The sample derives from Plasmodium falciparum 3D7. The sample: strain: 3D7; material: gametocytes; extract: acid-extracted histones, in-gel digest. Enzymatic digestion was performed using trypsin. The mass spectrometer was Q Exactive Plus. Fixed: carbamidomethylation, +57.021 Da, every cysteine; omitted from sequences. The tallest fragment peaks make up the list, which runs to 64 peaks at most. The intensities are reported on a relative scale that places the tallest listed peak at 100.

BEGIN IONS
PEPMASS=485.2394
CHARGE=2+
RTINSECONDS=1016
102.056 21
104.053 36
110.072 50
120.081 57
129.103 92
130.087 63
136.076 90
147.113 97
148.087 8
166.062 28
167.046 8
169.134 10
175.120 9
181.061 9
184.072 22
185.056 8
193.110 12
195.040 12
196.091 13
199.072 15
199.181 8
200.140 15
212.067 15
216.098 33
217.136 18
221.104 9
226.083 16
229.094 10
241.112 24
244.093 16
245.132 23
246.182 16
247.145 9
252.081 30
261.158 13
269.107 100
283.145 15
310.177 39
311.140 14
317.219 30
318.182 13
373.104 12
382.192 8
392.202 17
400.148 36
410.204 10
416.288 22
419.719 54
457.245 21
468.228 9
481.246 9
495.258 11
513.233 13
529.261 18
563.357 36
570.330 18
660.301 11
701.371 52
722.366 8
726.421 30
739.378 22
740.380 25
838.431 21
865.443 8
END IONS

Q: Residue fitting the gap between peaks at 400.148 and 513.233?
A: The distance between the peaks is 113.085, which fits the residue mass of leucine or isoleucine (L/I), 113.084.

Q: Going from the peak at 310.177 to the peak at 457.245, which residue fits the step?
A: Gap: 147.068 | Match: phenylalanine (F) | Residue mass: 147.068

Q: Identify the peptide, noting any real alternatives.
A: MHMLFYK
Confidence: 0.99

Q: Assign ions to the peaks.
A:
- 104.053: Imm-M
- 110.072: Imm-H
- 120.081: Imm-F
- 129.103: y(1)-H2O
- 130.087: y(1)-NH3
- 136.076: Imm-Y
- 147.113: y(1)
- 217.136: internal-ML-CO
- 241.112: a(2)
- 245.132: internal-ML
- 261.158: internal-LF
- 269.107: b(2)
- 283.145: internal-FY-CO
- 310.177: y(2)
- 311.140: internal-FY
- 382.192: internal-HML
- 392.202: internal-MLF
- 400.148: b(3)
- 419.719: y(6)^2+
- 457.245: y(3)
- 513.233: b(4)
- 529.261: internal-HMLF
- 570.330: y(4)
- 660.301: b(5)
- 701.371: y(5)
- 838.431: y(6)

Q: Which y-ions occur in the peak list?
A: y1, y2, y3, y4, y5 and y6.

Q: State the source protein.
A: Aquaglyceroporin (AQP, Q8II36), residues 1 to 7.